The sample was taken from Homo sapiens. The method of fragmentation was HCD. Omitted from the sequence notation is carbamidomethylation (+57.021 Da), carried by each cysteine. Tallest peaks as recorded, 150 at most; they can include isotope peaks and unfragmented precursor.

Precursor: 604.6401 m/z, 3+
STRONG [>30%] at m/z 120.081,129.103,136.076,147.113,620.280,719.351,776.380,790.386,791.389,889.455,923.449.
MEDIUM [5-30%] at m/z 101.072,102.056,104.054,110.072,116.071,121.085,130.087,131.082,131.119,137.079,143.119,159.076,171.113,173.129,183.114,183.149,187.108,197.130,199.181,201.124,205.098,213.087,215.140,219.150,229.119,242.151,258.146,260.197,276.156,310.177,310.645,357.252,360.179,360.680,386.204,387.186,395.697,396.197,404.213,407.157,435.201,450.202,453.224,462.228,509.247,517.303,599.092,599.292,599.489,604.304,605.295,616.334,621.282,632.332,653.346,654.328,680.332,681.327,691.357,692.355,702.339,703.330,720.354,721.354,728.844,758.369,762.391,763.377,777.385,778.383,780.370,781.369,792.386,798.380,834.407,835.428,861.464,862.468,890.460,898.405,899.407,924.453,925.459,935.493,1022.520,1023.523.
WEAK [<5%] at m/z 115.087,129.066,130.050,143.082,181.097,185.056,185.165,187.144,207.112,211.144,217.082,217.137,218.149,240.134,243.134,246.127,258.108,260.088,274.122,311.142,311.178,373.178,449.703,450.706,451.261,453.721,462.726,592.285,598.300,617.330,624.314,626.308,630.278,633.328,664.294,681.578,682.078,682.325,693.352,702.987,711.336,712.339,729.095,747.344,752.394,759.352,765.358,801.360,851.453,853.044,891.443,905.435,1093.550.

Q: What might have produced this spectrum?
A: RYDGQVAVFGSDLQEK
Estimated probability: 0.99
Lower-ranked matches: n/a

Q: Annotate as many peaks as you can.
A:
m/z 101.072: Q immonium
m/z 102.056: E immonium
m/z 120.081: F immonium
m/z 121.085: F immonium isotope
m/z 129.103: y1-H2O
m/z 130.087: y1-NH3
m/z 136.076: Y immonium
m/z 137.079: Y immonium isotope
m/z 143.119: int. VA-CO
m/z 147.113: y1
m/z 171.113: int. VA
m/z 201.124: int. DL-CO
m/z 205.098: int. FG
m/z 229.119: int. DL
m/z 242.151: int. LQ
m/z 258.108: int. QE
m/z 258.146: y2-H2O
m/z 260.088: int. GSD
m/z 276.156: y2
m/z 310.645: b5 2+
m/z 360.179: b6 2+
m/z 360.680: b6 2+ isotope
m/z 386.204: y3-H2O
m/z 387.186: y3-NH3
m/z 395.697: b7 2+
m/z 396.197: b7 2+ isotope
m/z 404.213: y3
m/z 407.157: int. FGSD
m/z 435.201: b3
m/z 453.224: y8-H2O 2+
m/z 462.228: y8 2+
m/z 462.726: y8 2+ isotope
m/z 517.303: y4
m/z 592.285: a5
m/z 620.280: b5
m/z 621.282: b5 isotope
m/z 632.332: y5
m/z 691.357: a6
m/z 692.355: a6 isotope
m/z 702.339: y6-NH3
m/z 719.351: b6
m/z 720.354: b6 isotope
m/z 721.354: b6 2nd isotope
m/z 758.369: y7-H2O
m/z 759.352: y7-NH3
m/z 762.391: a7
m/z 776.380: y7
m/z 777.385: y7 isotope
m/z 778.383: y7 2nd isotope
m/z 790.386: b7
m/z 791.389: b7 isotope
m/z 792.386: b7 2nd isotope
m/z 861.464: a8
m/z 862.468: a8 isotope
m/z 889.455: b8
m/z 890.460: b8 isotope
m/z 905.435: y8-H2O
m/z 923.449: y8
m/z 924.453: y8 isotope
m/z 925.459: y8 2nd isotope
m/z 1022.520: y9
m/z 1023.523: y9 isotope
m/z 1093.550: b10

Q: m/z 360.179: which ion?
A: mz=360.179; ion=b6 2+; description=the first 6 residues (RYDGQV), charge 2+

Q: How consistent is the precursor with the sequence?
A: A theoretical m/z of 604.6356 puts the error at +7.4 ppm.

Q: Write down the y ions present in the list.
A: y1, y2, y3, y4, y5, y7, y8 and y9.